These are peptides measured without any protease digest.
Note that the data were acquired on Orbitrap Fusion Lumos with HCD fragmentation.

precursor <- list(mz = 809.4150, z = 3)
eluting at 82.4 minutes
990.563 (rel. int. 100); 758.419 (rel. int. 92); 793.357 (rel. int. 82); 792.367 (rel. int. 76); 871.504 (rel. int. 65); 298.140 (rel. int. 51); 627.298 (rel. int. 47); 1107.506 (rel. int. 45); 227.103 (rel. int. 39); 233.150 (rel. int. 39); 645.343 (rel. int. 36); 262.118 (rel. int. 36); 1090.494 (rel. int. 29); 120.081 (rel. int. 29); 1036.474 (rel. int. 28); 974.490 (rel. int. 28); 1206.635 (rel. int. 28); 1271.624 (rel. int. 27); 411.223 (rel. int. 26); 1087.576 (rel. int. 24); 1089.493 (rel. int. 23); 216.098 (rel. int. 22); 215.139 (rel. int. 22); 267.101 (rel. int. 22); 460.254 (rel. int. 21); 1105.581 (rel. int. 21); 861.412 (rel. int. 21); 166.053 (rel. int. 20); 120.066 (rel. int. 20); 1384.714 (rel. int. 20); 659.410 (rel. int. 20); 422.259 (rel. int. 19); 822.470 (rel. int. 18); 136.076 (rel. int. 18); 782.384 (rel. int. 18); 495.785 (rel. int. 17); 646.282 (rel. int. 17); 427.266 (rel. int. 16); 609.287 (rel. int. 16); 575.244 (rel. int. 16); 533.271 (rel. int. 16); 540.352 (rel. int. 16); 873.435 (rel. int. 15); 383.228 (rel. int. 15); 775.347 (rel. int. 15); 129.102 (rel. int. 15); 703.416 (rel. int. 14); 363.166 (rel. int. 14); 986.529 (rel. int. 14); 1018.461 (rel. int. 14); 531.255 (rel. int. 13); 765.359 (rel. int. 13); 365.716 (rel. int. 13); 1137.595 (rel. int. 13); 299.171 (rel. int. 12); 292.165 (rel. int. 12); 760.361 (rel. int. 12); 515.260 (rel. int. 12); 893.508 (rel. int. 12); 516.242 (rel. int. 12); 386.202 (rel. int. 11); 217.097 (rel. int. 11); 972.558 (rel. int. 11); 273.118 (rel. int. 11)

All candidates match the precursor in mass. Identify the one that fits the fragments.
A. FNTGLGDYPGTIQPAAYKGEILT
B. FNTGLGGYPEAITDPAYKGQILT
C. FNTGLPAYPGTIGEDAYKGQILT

Answer: B
Ion types: b and y; matched: 5 for A, 14 for B and 9 for C.

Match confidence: 0.99
Identified fragments:
y9	990.56
b8-NH3	793.36
b8-H2O	792.37
internal PEA	298.14
internal PEAITD	627.30
b11	1107.51
internal PE	227.10
y2	233.15
b2	262.12
b11-H2O isotope	1090.49
imm. F	120.08
b10	1036.47
y11	1206.64
internal PEAI	411.22
y10-H2O	1087.58
b11-H2O	1089.49
internal NT	216.10
y2-H2O	215.14
internal PAYK	460.25
y10	1105.58
y1	120.07
y6	659.41
y7	822.47
imm. Y	136.08
y9(2+)	495.79
internal KGQI	427.27
b5	533.27
b3	363.17
b10-H2O	1018.46
internal GQI	299.17
internal YK	292.17
b5-H2O	515.26
y8	893.51
b5-NH3	516.24
internal NTGL	386.20
y9-H2O	972.56
internal NTG	273.12